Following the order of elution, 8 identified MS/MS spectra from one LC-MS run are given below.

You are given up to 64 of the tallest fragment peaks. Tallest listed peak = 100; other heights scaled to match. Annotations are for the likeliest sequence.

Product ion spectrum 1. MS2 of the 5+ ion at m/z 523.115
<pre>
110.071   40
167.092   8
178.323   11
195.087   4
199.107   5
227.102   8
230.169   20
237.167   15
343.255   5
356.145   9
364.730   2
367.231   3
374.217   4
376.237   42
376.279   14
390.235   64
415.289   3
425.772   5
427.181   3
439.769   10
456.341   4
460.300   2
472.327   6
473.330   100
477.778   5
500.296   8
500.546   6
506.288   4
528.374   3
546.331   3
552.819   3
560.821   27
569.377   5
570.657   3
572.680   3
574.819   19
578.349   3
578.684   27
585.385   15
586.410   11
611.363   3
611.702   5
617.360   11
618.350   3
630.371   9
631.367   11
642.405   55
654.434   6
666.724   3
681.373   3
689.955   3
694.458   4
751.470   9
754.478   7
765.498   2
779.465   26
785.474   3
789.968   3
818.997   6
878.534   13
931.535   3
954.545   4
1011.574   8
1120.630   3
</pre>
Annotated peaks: 376.279 [y1 +K(+229.16)] | 473.330 [y2 +P] | 237.167 [y2²⁺] | 586.410 [y3 +L] | 569.377 [y6²⁺ +K(+229.16)GH] | 654.434 [y8²⁺ +GL] | 689.955 [y9²⁺ +A] | 460.300 [y9³⁺] | 754.478 [y10²⁺ +E] | 818.997 [y11²⁺ +E] | 546.331 [y11³⁺] | 578.684 [y12³⁺ +P] | 611.702 [y13³⁺ +V] | 343.255 [b1 +(+229.16)-L] | 456.341 [b2 +L] | 585.385 [b3 +E] | 642.405 [b4 +G] | 779.465 [b5 +H] | 390.235 [b5²⁺] | 878.534 [b6 +V] | 439.769 [b6²⁺] | 552.819 [b8²⁺ +PE] | 681.373 [b11²⁺ +EAG] | 611.363 [b13³⁺ +LK(+229.16)] | 630.371 [b14³⁺ +G] | 751.470 [a5] | 167.092 [int(GH-CO)] | 195.087 [int(GH)] | 199.107 [int(PE-CO)] | 227.102 [int(PE)] | 356.145 [int(PEE)] | 415.289 [int(K(+229.16)G)] | 427.181 [int(PEEA)] | 528.374 [int(GLK(+229.16))] | 110.071 [immonium H] | 230.169 [intact tag]
Best match: (+229.16)-LLEGHVPEEAGLK(+229.16)GHLPK(+229.16), 0.99
Modifications: a TMT 6/10/11-plex tag on the N-terminus, a TMT 6/10/11-plex tag on K13 and a TMT 6/10/11-plex tag on K18; Elemental formula: C111[13C]12H202N27[15N]3O31

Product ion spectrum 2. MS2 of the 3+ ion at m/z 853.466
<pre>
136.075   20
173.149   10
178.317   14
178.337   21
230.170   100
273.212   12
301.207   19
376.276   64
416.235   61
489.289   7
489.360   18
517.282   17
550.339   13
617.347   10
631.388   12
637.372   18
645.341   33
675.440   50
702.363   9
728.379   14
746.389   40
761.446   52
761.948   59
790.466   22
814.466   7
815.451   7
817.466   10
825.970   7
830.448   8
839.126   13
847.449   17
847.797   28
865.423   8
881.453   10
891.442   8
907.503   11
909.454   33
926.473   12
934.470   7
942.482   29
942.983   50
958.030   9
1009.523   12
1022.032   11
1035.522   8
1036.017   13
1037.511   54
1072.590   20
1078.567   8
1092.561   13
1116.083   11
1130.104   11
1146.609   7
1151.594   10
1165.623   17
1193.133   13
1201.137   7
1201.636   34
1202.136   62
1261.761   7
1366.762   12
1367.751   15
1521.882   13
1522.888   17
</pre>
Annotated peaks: 376.276 [y1 +K(+229.16)] | 489.360 [y2 +I] | 675.440 [y3 +W] | 790.466 [y4 +D] | 1261.761 [y6 +NK(+229.16)] | 631.388 [y6²⁺] | 1521.882 [y8 +PY] | 761.446 [y8²⁺] | 301.207 [b1 +(+229.16)-A] | 416.235 [b2 +D] | 517.282 [b3 +T] | 645.341 [b4 +Q] | 746.389 [b5 +T] | 909.454 [b6 +Y] | 1037.511 [b7 +Q] | 942.482 [b12²⁺] | 1035.522 [b13²⁺ +W] | 728.379 [b5-H2O] | 891.442 [b6-H2O] | 273.212 [a1] | 489.289 [a3] | 617.347 [a4] | 881.453 [a6] | 1009.523 [a7] | 847.797 [parent-NH3³⁺] | 847.449 [int(PYNK(+229.16)D)] | 136.075 [immonium Y] | 230.170 [intact tag] | 761.948 [y8²⁺ iso1] | 942.983 [b12²⁺ iso1] | 1036.017 [b13²⁺ iso1] | 1522.888 [y8 iso1]
Best match: (+229.16)-ADTQTYQPYNK(+229.16)DWIK(+229.16), 0.99
Modifications: a TMT 6/10/11-plex tag on the N-terminus, a TMT 6/10/11-plex tag on K11 and a TMT 6/10/11-plex tag on K15; Elemental formula: C109[13C]12H183N24[15N]3O33

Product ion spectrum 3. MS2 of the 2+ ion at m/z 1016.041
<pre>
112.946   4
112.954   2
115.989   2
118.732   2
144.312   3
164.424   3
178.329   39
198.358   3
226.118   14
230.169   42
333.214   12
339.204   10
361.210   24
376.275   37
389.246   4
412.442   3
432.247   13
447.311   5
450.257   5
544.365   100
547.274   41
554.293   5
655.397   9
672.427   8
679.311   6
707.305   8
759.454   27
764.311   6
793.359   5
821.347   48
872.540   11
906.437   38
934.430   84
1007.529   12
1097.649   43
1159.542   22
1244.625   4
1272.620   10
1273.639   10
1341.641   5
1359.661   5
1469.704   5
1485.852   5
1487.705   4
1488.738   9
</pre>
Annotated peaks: 376.275 [y1 +K(+229.16)] | 447.311 [y2 +A] | 544.365 [y3 +P] | 672.427 [y4 +Q] | 759.454 [y5 +S] | 872.540 [y6 +I] | 1097.649 [y8 +PQ] | 361.210 [b1 +(+229.16)-M] | 432.247 [b2 +A] | 547.274 [b3 +D] | 707.305 [b4 +C(+57.02)] | 821.347 [b6 +GG] | 934.430 [b7 +L] | 1159.542 [b9 +PQ] | 1272.620 [b10 +I] | 1359.661 [b11 +S] | 1487.705 [b12 +Q] | 655.397 [y4-NH3] | 1341.641 [b11-H2O] | 1469.704 [b12-H2O] | 333.214 [a1] | 679.311 [a4] | 906.437 [a7] | 1244.625 [a10] | 1007.529 [parent-NH3²⁺] | 226.118 [int(PQ)] | 339.204 [int(LPQ)] | 554.293 [int(PQISQ)] | 230.169 [intact tag]
Best match: (+229.16)-MADC(+57.02)GGLPQISQPAK(+229.16), 0.99
Modifications: a TMT 6/10/11-plex tag on the N-terminus, carbamidomethylation on C4 and a TMT 6/10/11-plex tag on K15; Elemental formula: C81[13C]8H149N21[15N]2O26S2

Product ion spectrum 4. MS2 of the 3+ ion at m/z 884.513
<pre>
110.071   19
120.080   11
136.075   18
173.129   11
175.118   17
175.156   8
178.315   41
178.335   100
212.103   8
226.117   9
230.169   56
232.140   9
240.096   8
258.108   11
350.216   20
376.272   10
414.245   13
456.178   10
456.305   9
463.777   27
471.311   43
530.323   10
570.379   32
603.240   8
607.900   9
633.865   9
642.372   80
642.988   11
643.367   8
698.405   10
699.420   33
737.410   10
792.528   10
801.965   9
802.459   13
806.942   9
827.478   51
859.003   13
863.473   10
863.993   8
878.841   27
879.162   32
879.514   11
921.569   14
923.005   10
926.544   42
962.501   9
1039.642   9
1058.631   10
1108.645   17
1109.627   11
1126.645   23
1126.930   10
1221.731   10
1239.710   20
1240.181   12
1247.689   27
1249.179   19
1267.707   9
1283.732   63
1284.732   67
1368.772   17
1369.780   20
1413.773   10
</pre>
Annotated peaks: 175.118 [y1 +R] | 792.528 [y4 +LK(+229.16)F] | 921.569 [y5 +E] | 1058.631 [y6 +H] | 1283.732 [y8 +PQ] | 642.372 [y8²⁺] | 806.942 [y11²⁺ +SLE] | 471.311 [b2 +(+42.01)-AK(+229.16)] | 570.379 [b3 +V] | 699.420 [b4 +E] | 350.216 [b4²⁺] | 827.478 [b5 +Q] | 414.245 [b5²⁺] | 926.544 [b6 +V] | 463.777 [b6²⁺] | 1039.642 [b7 +L] | 1368.772 [b10 +SLE] | 633.865 [y8-NH3²⁺] | 1108.645 [b8-H2O] | 1109.627 [b8-NH3] | 1221.731 [b9-H2O] | 878.841 [parent-NH3³⁺] | 226.117 [int(PQ)] | 240.096 [int(EQ-H2O)] | 258.108 [int(EQ)] | 110.071 [immonium H] | 120.080 [immonium F] | 230.169 [intact tag] | 1284.732 [y8 iso1] | 1369.780 [b10 iso1]
Best match: (+42.01)-AK(+229.16)VEQVLSLEPQHELK(+229.16)FR, 0.99
Modifications: acetylation on the N-terminus, a TMT 6/10/11-plex tag on K2 and a TMT 6/10/11-plex tag on K16; Elemental formula: C115[13C]8H201N29[15N]2O33

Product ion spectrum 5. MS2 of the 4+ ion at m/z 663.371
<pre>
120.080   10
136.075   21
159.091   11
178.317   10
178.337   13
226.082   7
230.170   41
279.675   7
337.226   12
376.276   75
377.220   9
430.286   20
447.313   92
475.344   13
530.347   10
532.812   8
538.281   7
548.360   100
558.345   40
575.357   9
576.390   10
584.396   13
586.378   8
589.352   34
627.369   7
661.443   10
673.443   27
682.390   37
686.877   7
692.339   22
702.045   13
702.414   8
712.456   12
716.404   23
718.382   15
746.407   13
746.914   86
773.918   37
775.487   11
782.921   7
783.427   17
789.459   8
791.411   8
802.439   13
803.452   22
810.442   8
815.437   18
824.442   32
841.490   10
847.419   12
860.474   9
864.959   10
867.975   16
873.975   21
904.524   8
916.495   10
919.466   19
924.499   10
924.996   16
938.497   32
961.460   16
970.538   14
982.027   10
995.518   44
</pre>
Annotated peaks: 376.276 [y1 +K(+229.16)] | 447.313 [y2 +A] | 548.360 [y3 +T] | 661.443 [y4 +L] | 775.487 [y5 +N] | 904.524 [y6 +E] | 430.286 [b2 +(+229.16)-SL] | 558.345 [b3 +Q] | 718.382 [b4 +C(+57.02)] | 847.419 [b5 +E] | 961.460 [b6 +N] | 716.404 [b8²⁺ +LK(+229.16)] | 773.918 [b9²⁺ +D] | 824.442 [b10²⁺ +T] | 873.975 [b11²⁺ +V] | 938.497 [b12²⁺ +E] | 995.518 [b13²⁺ +N] | 815.437 [b10-H2O²⁺] | 530.347 [a3] | 586.378 [int(LK(+229.16)D)] | 230.170 [intact tag]
Best match: (+229.16)-SLQC(+57.02)ENLK(+229.16)DTVENLTAK(+229.16), 0.99
Modifications: a TMT 6/10/11-plex tag on the N-terminus, carbamidomethylation on C4, a TMT 6/10/11-plex tag on K8 and a TMT 6/10/11-plex tag on K17; Elemental formula: C105[13C]12H199N26[15N]3O37S

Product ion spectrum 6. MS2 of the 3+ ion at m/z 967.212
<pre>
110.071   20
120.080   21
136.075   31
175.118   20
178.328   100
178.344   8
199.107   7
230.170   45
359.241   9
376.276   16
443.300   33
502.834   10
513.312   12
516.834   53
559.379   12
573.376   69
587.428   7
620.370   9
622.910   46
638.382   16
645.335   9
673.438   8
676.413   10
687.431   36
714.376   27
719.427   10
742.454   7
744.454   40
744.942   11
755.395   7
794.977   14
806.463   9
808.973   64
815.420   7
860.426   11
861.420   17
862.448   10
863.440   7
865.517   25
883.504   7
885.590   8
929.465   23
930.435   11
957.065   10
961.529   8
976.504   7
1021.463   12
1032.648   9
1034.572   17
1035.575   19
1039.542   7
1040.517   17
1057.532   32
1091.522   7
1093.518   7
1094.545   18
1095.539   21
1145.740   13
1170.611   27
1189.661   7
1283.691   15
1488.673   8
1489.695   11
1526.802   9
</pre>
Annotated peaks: 175.118 [y1 +R] | 359.241 [y3 +IA] | 714.376 [y6 +PEE] | 815.420 [y7 +T] | 929.465 [y8 +N] | 1057.532 [y9 +Q] | 1170.611 [y10 +L] | 1283.691 [y11 +L] | 587.428 [b1 +(+229.16)-K(+229.16)] | 885.590 [b4 +GIQ] | 443.300 [b4²⁺] | 1032.648 [b5 +F] | 516.834 [b5²⁺] | 1145.740 [b6 +L] | 573.376 [b6²⁺] | 622.910 [b7²⁺ +V] | 687.431 [b8²⁺ +E] | 744.454 [b9²⁺ +N] | 808.973 [b10²⁺ +E] | 865.517 [b11²⁺ +L] | 961.529 [parent-NH3³⁺] | 199.107 [int(TP)] | 120.080 [immonium F] | 230.170 [intact tag]
Best match: (+229.16)-K(+229.16)GIQFLVENELLQNTPEEIAR, 0.99
Modifications: a TMT 6/10/11-plex tag on the N-terminus and a TMT 6/10/11-plex tag on K1; Elemental formula: C124[13C]8H217N31[15N]2O39
Apparently also in the isolation window: (+229.16)-AAFTVSLDPGPLEQFPHSMEPQLR [z=3] - 513.312 [y4] | 719.427 [b5] | 806.463 [b6] | 860.426 [y7] | 1034.572 [b8] | 1094.545 [y9]

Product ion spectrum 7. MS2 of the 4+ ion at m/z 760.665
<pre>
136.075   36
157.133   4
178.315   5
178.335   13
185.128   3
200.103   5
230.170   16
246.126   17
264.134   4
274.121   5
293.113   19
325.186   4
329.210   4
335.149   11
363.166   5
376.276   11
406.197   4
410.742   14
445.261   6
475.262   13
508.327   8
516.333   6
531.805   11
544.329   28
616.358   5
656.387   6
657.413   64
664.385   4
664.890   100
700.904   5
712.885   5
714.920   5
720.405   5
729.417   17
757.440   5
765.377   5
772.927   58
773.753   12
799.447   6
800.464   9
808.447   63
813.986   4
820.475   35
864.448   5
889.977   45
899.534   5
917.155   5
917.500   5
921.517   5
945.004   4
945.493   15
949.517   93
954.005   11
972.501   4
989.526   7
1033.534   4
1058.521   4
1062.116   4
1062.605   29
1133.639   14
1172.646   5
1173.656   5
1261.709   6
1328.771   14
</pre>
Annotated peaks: 376.276 [y1 +K(+229.16)] | 508.327 [y6²⁺] | 616.358 [y8²⁺ +SE] | 1328.771 [y9 +P] | 664.890 [y9²⁺] | 729.417 [y10²⁺ +E] | 772.927 [y11²⁺ +S] | 808.447 [y12²⁺ +A] | 889.977 [y13²⁺ +Y] | 954.005 [y14²⁺ +Q] | 989.526 [y15²⁺ +A] | 445.261 [b2 +(+229.16)-TN] | 544.329 [b3 +V] | 657.413 [b4 +L] | 820.475 [b5 +Y] | 949.517 [b6 +E] | 1062.605 [b7 +L] | 1133.639 [b8 +A] | 1261.709 [b9 +Q] | 720.405 [y10-H2O²⁺] | 799.447 [y12-H2O²⁺] | 945.004 [y14-H2O²⁺] | 945.493 [y14-NH3²⁺] | 516.333 [a3] | 157.133 [int(LA-CO)] | 185.128 [int(LA)] | 200.103 [int(AQ)] | 293.113 [int(YE)] | 363.166 [int(AQY)] | 406.197 [int(LYE)] | 136.075 [immonium Y] | 230.170 [intact tag]
Best match: (+229.16)-TNVLYELAQYASEPSEQELLRK(+229.16), 0.99
Modifications: a TMT 6/10/11-plex tag on the N-terminus and a TMT 6/10/11-plex tag on K22; Elemental formula: C130[13C]8H221N31[15N]2O43

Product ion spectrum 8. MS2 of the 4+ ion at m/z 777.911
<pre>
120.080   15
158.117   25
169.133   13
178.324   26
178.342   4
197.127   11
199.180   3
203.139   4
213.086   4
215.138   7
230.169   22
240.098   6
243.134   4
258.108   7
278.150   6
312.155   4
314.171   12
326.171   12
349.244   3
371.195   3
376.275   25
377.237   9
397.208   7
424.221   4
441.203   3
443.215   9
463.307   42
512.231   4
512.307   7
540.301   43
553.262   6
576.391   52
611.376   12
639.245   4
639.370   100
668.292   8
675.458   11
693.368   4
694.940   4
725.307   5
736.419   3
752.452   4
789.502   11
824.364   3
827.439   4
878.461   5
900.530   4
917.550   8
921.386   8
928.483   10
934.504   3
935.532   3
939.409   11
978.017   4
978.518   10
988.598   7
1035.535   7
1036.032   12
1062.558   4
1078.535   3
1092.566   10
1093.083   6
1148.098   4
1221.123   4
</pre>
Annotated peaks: 376.275 [y1 +K(+229.16)] | 463.307 [y2 +S] | 576.391 [y3 +L] | 675.458 [y4 +V] | 789.502 [y5 +N] | 988.598 [y7 +AQ] | 377.237 [b1 +(+229.16)-F] | 540.301 [b2 +Y] | 639.370 [b3 +V] | 736.419 [b4 +P] | 900.530 [y6-NH3] | 349.244 [a1] | 512.307 [a2] | 611.376 [a3] | 169.133 [int(VP-CO)] | 197.127 [int(VP)] | 213.086 [int(DP)] | 240.098 [int(QE-H2O)] | 258.108 [int(QE)] | 312.155 [int(VDP)] | 326.171 [int(PVE)] | 397.208 [int(PVEA)] | 424.221 [int(PPTQ)] | 553.262 [int(PPTQE)] | 668.292 [int(PPTQED)] | 120.080 [immonium F] | 230.169 [intact tag]
Best match: (+229.16)-FYVPPTQEDGVDPVEAFAQNVLSK(+229.16), 0.90
Modifications: a TMT 6/10/11-plex tag on the N-terminus and a TMT 6/10/11-plex tag on K24; Elemental formula: C137[13C]8H220N30[15N]2O43

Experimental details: In terms of species, the sample is from Homo sapiens. Recorded for this sample: material: cultured cells. Peptides were produced with trypsin as the protease. The fragmentation method was HCD, and the measurements were made on Orbitrap Fusion Lumos.